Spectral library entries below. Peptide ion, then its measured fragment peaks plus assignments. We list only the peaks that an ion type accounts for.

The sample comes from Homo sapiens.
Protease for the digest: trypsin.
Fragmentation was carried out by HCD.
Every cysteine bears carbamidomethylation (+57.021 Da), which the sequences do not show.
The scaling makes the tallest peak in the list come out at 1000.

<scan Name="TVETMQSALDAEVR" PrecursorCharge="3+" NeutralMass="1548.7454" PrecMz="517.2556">
<mass_to_charge>101.0712 102.0551 104.0530 131.0814 157.1333 158.0922 159.0761 173.1281 175.1186 183.1125 185.1281 187.0710 198.0869 201.0866 201.1229 205.1000 213.0865 216.0973 229.1178 231.0970 233.0948 257.1602 260.1057 274.1867 300.1547 312.1546 316.1133 330.1652 361.1531 403.2294 413.2022 431.2129 474.2661 485.7502 544.2425 562.2524 571.2817 572.2662 589.2930 702.3764 759.3323 773.4136 777.3438 842.4343 860.4451 971.4797 988.5027</mass_to_charge>
<relInt>257 30 166 47 70 37 81 1000 199 43 28 49 94 26 459 39 110 32 115 72 38 63 84 441 38 36 55 98 60 119 115 163 571 36 106 51 30 29 965 577 72 175 26 28 254 36 37</relInt>
<assignment>"Imm-Q" "Imm-E" "Imm-M" "int(SA-CO)" "int(AL-CO)" "y1-NH3" "int(SA)" "a2" "y1" "b2-H2O" "int(AL)" "int(DA)" "int(QS-H2O)" "int(AE)" "b2" "int(TM-CO)" "int(ET-H2O)" "int(QS)" "int(VE)" "int(ET)" "int(TM)" "y2-NH3" "int(MQ)" "y2" "int(ALD)" "b3-H2O" "int(DAE)" "b3" "int(TMQ)" "y3" "b4-H2O" "b4" "y4" "y9-H2O²⁺" "b5-H2O" "b5" "y5-H2O" "y5-NH3" "y5" "y6" "b7-H2O" "y7" "b7" "y8-H2O" "y8" "y9-NH3" "y9"</assignment>
</scan>
Certainty: 0.99

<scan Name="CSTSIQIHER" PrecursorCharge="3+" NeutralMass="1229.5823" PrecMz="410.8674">
<mass_to_charge>101.0715 110.0717 133.0432 161.0922 171.0765 175.1191 189.0872 220.0752 221.1140 242.1500 248.0701 304.1612 329.1816 332.6799 333.1714 341.6850 398.2274 404.8647 418.1389 441.2205 441.7430 492.2673 535.7838 537.2776 554.3051 665.3363 682.3638 795.4477 882.4798</mass_to_charge>
<relInt>260 162 673 161 133 553 205 521 205 101 201 621 96 161 161 120 361 221 173 916 461 385 181 100 997 217 1000 272 272</relInt>
<assignment>"Imm-Q" "Imm-H" "a1" "int(ST-CO)" "int(ST-H2O)" "y1" "int(ST)" "a2" "y3²⁺" "int(IQ)" "b2" "y2" "int(SIQ)" "y5-H2O²⁺" "y5-NH3²⁺" "y5²⁺" "y6²⁺" "prec-H2O³⁺" "b4-H2O" "y3" "y7²⁺" "y8²⁺" "y9²⁺" "y4-NH3" "y4" "y5-NH3" "y5" "y6" "y7"</assignment>
</scan>
Certainty: 0.99